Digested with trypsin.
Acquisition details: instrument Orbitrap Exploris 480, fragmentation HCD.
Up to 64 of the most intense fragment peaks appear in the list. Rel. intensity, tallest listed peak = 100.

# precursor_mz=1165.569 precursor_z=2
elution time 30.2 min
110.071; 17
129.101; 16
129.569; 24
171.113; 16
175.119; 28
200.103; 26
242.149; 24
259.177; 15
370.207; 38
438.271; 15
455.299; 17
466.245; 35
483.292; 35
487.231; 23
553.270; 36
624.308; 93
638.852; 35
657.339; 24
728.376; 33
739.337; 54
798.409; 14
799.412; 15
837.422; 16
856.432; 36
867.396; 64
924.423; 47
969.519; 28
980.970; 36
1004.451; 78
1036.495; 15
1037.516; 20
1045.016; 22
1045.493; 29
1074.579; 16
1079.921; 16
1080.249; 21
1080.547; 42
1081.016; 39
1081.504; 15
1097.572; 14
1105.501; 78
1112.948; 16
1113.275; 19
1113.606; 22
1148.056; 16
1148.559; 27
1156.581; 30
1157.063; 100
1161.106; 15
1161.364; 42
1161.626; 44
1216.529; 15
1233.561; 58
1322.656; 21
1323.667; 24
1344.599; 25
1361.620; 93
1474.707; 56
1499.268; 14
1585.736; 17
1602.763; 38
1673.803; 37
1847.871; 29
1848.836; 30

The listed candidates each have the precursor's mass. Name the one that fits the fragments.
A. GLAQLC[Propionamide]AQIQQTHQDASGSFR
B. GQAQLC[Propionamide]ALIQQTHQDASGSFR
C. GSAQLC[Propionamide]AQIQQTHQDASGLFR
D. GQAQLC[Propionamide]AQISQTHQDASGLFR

A, i.e. GLAQLC[Propionamide]AQIQQTHQDASGSFR.

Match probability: 0.90
Ion assignments:
110.07: immonium H
171.11: b2
175.12: y1
200.10: internal AQ
242.15: b3
370.21: b4
455.30: a5
466.25: y4
483.29: b5
487.23: internal AQLC[Propionamide]
553.27: y5
624.31: y6
657.34: b6
728.38: b7
739.34: y7
856.43: b8
867.40: y8
924.42: y16^2
969.52: b9
980.97: y17^2
1004.45: y9
1036.50: y18-NH3^2
1080.55: b10-NH3
1097.57: b10
1105.50: y10
1157.06: parent-NH3^2
1216.53: y11-NH3
1233.56: y11
1344.60: y12-NH3
1361.62: y12
1474.71: y13
1585.74: y14-NH3
1602.76: y14
1673.80: y15
1847.87: y16